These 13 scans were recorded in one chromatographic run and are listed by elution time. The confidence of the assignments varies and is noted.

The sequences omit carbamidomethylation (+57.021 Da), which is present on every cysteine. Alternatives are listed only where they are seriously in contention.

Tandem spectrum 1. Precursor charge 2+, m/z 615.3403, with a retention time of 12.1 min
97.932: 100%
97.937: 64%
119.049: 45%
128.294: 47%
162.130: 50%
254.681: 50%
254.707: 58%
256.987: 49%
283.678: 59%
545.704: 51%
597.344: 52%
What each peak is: none
Putative peptide: no reliable match

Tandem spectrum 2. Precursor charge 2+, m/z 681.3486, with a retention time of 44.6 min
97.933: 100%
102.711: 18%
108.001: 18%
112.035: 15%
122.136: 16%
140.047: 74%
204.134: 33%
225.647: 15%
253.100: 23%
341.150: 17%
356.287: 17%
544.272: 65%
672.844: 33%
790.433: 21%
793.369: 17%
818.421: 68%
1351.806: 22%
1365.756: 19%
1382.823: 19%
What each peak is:
818.42,y7
544.27,b6
672.84,p-NH3(2+)
Putative peptide: DAAKSAPAFGDRR - 0.35

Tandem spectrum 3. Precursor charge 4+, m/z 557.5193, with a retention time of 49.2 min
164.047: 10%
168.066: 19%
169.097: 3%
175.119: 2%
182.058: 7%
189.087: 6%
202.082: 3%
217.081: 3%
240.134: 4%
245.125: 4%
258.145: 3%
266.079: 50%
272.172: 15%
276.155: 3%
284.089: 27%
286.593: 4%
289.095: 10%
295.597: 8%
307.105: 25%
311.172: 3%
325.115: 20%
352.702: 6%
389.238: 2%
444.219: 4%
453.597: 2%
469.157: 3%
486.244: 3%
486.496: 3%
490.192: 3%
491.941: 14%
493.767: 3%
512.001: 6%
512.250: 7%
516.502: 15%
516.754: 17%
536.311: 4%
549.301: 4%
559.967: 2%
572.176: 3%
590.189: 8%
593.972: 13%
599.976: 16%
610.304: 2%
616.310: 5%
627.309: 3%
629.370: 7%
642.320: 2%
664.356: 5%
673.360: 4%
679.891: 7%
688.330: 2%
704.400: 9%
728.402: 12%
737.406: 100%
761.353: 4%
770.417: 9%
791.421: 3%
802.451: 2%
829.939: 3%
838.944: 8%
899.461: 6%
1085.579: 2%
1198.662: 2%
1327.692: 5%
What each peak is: none
Putative peptide: no peptide assigned

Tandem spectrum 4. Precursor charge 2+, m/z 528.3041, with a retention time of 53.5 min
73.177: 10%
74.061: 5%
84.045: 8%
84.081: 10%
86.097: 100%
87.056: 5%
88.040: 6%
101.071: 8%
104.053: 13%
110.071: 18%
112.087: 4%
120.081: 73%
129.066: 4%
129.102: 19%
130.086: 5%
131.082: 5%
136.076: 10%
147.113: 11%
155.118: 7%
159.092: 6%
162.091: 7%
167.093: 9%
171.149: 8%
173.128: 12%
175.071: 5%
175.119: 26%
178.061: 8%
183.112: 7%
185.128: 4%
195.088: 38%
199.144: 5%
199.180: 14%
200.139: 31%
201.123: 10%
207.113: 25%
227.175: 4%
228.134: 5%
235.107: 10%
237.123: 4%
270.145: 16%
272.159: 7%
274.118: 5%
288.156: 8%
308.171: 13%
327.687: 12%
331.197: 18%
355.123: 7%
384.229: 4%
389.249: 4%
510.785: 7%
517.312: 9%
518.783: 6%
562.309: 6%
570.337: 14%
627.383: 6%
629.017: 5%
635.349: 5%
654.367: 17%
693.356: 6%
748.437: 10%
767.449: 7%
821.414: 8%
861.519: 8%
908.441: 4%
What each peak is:
175.12,y1
635.35,y5
748.44,y6
861.52,y7
195.09,b2
308.17,b3
167.09,a2
74.06,immonium T
86.10,immonium L/I
110.07,immonium H
112.09,immonium R-NH3
136.08,immonium Y
Putative peptide: GHLLTPYVR - 0.60

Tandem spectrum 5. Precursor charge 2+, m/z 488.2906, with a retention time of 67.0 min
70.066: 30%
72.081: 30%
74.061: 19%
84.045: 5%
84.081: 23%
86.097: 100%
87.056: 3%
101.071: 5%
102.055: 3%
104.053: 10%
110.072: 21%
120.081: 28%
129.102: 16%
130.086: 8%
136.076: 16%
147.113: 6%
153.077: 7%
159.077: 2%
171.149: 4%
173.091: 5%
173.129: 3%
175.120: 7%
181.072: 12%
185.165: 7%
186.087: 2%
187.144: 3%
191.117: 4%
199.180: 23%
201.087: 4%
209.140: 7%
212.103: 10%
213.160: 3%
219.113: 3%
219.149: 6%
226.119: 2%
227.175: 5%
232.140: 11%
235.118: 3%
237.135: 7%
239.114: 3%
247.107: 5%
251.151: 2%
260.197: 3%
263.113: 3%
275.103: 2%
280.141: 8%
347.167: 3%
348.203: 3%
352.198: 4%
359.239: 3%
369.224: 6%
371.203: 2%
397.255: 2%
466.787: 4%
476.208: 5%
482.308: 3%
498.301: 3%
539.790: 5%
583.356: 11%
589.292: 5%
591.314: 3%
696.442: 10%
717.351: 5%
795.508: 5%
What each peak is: none
Putative peptide: unassigned

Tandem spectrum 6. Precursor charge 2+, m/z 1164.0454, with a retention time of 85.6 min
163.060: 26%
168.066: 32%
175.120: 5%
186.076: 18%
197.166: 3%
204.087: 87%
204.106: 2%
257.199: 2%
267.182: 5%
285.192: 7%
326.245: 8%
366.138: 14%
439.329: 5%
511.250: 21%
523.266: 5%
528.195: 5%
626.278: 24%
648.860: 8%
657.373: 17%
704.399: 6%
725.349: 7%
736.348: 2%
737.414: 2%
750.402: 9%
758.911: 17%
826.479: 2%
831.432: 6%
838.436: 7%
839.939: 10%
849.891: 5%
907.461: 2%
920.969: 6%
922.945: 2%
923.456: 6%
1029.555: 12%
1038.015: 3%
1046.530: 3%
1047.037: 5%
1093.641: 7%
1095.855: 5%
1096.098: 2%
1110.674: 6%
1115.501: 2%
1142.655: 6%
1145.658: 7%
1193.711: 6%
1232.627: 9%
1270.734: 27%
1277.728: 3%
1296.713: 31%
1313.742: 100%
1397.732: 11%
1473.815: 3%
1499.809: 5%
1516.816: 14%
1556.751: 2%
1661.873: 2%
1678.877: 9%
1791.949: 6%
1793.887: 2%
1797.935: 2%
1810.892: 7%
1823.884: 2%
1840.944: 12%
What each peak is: none
Putative peptide: unknown

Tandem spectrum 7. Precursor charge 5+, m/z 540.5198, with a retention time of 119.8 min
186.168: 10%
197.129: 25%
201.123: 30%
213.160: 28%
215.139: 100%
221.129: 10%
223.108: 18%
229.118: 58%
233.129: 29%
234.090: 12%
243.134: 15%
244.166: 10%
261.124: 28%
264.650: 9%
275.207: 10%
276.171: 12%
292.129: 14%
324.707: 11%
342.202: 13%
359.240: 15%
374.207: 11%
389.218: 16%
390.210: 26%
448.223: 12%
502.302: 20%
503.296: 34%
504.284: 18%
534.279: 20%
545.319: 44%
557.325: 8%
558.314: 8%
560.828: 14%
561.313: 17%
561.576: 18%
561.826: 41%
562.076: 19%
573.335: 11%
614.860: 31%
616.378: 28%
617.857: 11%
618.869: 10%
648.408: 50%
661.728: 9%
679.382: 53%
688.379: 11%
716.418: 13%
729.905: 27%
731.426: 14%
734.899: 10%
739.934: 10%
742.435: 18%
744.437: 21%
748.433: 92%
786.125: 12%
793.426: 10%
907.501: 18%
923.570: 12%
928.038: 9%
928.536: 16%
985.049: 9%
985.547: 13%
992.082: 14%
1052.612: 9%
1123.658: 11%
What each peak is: none
Putative peptide: none found

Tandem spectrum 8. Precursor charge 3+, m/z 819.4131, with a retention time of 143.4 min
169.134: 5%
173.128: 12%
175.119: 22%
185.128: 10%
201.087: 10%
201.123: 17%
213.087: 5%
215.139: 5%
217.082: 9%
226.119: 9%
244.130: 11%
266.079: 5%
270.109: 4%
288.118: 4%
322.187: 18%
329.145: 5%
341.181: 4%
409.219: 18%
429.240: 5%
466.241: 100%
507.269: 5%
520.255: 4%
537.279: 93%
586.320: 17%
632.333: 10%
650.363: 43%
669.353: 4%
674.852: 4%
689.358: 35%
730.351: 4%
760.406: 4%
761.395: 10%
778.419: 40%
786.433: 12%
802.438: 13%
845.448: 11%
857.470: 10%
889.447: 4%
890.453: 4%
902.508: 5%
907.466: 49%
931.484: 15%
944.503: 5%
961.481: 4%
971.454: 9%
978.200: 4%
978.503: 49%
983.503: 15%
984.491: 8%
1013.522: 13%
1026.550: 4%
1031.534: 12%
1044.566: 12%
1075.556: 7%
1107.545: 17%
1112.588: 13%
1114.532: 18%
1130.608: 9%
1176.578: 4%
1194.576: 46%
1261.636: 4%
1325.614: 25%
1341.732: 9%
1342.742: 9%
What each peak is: none
Putative peptide: unknown

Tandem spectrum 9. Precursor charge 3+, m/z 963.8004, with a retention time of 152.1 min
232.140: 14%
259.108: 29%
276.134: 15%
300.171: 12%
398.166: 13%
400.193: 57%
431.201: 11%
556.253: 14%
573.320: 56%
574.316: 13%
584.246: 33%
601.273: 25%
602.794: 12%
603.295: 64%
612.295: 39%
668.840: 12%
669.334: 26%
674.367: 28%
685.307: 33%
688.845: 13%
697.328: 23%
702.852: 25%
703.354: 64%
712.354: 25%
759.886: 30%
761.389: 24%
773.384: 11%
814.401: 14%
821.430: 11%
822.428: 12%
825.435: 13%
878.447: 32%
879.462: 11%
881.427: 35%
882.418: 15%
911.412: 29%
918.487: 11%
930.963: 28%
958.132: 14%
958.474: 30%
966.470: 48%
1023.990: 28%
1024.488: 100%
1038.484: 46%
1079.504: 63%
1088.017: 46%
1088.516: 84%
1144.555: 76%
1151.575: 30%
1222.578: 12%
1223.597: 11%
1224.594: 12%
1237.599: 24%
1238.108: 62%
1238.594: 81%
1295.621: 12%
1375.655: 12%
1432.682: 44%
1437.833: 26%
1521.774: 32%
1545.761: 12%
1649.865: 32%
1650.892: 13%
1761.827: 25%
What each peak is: none
Putative peptide: no reliable match

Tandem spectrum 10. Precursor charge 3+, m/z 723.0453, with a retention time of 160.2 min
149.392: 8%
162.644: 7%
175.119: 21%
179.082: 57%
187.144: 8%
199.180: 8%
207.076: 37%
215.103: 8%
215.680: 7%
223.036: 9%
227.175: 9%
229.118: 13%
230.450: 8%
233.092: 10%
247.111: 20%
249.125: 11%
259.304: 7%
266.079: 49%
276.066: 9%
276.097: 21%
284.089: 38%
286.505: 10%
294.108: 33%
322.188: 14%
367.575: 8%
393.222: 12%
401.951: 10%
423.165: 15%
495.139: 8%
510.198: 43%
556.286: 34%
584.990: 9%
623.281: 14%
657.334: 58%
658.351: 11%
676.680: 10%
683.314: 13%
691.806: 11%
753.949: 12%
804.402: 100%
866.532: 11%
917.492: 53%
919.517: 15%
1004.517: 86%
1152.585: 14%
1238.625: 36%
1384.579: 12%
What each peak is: none
Putative peptide: no peptide assigned

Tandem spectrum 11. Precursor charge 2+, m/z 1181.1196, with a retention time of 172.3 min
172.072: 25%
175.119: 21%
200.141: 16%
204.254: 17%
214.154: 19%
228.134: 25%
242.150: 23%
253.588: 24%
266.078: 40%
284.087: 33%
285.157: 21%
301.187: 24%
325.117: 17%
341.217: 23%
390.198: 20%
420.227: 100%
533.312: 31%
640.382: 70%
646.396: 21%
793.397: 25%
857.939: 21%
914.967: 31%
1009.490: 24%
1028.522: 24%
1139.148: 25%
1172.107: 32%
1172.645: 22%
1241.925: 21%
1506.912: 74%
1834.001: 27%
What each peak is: none
Putative peptide: no confident match

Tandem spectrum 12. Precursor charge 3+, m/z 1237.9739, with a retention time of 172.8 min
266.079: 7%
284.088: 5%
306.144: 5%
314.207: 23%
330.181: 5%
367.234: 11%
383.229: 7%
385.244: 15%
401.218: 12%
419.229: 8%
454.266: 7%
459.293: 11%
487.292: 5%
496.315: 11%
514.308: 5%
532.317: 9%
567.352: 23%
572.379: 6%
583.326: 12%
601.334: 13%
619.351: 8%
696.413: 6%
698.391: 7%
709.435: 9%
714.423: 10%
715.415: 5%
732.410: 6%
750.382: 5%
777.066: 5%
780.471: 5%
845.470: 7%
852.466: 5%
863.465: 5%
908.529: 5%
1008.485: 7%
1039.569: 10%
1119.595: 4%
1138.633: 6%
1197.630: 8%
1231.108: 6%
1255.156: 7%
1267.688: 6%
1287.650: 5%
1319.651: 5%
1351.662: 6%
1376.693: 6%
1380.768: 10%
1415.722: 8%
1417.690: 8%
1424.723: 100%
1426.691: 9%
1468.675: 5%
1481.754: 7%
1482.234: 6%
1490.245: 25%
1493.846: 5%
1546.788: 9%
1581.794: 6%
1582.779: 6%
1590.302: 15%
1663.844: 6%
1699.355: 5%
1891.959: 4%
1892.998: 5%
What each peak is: none
Putative peptide: unassigned

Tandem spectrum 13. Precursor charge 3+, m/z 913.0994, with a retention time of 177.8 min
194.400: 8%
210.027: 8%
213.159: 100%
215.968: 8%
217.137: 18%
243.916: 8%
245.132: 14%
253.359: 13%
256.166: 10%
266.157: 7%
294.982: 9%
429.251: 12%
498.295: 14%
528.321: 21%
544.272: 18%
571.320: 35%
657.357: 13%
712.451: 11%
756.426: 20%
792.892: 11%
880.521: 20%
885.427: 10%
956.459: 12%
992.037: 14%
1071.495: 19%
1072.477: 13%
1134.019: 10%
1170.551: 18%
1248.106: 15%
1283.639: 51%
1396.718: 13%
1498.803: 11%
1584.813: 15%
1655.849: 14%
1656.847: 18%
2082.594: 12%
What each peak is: none
Putative peptide: no peptide assigned

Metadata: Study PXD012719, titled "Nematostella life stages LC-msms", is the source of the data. The sample is from Nematostella vectensis. The study compares proteomes, especially toxin abundances, across life stages of the sea anemone Nematostella vectensis. Unfertilized eggs (4 replicates) were re-run separately from other stages to avoid carry-over of abundant adult toxins, and one adult female sample was re-run for comparability with the earlier dataset. The peptides result from digestion with trypsin. Instrument = Q Exactive; fragmentation = HCD.